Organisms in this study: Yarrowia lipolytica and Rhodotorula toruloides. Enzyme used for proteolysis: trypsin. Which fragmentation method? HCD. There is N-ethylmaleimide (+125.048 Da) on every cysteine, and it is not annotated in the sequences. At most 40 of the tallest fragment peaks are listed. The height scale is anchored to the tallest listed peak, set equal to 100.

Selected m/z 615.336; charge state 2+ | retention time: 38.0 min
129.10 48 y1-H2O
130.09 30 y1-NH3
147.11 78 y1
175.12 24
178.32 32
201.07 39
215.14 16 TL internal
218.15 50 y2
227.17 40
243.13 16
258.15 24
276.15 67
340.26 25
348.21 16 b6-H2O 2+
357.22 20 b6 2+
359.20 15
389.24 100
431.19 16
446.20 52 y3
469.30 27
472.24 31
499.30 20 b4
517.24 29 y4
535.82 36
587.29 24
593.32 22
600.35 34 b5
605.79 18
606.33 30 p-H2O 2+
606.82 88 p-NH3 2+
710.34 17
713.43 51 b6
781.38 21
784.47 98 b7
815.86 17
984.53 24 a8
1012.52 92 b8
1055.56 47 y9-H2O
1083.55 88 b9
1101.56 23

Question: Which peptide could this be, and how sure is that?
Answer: RTLQTLACAK
Match confidence: high, 99%
Also possible: nothing close